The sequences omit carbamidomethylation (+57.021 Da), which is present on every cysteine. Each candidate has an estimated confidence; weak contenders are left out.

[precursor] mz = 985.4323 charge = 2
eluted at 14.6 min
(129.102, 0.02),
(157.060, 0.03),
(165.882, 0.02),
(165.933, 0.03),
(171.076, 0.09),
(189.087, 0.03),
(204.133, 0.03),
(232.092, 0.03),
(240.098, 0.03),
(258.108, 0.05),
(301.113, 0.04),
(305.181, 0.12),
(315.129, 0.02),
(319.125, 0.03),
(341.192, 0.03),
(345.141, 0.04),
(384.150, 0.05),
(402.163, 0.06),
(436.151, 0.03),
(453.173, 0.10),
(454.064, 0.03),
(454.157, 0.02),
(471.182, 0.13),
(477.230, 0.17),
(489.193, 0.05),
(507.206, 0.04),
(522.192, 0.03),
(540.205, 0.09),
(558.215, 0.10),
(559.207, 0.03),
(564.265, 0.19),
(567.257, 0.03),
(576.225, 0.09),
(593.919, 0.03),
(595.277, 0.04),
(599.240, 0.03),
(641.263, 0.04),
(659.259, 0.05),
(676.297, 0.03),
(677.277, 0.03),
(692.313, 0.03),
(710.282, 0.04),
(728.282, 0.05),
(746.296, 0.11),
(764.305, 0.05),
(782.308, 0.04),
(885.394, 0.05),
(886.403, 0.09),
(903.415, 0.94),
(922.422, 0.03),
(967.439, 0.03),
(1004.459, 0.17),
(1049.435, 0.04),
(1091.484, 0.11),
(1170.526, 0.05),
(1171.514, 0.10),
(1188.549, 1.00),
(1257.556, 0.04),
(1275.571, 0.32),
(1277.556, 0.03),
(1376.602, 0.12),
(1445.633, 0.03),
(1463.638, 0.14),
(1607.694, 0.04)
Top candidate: TSSSGSSTSPSTPNQSGDTGK
Confidence: confident
Also possible: -
Modifications: none
Explained intensity: 77%
Backbone bonds with an ion: 14 of 20
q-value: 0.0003
Taxon: Bacillus amyloliquefaciens
Residues the ladder does not order: T1-S2, G5-S6, P13-N14, G17-D18, G20-K21
Peak assignments: {"y1-H2O": 129.102, "b2-H2O": 171.076, "b2": 189.087, "y2": 204.133, "internal SSG": 232.092, "b3-H2O": 258.108, "y3": 305.181, "internal SSSG": 319.125, "b4-H2O": 345.141, "b5-H2O": 402.163, "y5": 477.230, "b6-H2O": 489.193, "b6": 507.206, "y6": 564.265, "b7-H2O": 576.225, "internal PNQSGD": 599.240, "b8-H2O": 677.277, "y7": 692.313, "b9-H2O": 764.305, "b9": 782.308, "y9-H2O": 885.394, "y9-NH3": 886.403, "y9": 903.415, "y10": 1004.459, "b12-H2O": 1049.435, "y11": 1091.484, "y12-H2O": 1170.526, "y12-NH3": 1171.514, "y12": 1188.549, "y13-H2O": 1257.556, "y13": 1275.571, "y14": 1376.602, "y15-H2O": 1445.633, "y15": 1463.638, "y17": 1607.694}

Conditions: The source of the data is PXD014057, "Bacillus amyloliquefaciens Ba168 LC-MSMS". Sample organism: Bacillus amyloliquefaciens. Shotgun proteomic profiling of the secreted proteins of the biocontrol strain Bacillus amyloliquefaciens Ba168 to identify antimicrobial proteins active against apple blue mold (Penicillium expansum). A single culture supernatant protein sample was analysed; no comparative groups. The sample: strain: Ba168 (CGMCC 6462); material: culture supernatant proteins; medium: inorganic nitrogen medium (glucose, ammonium sulfate); time: 72 h; extract: ammonium sulfate precipitate, tryptic digest. For digestion, trypsin was used. The measurements were made on Q Exactive.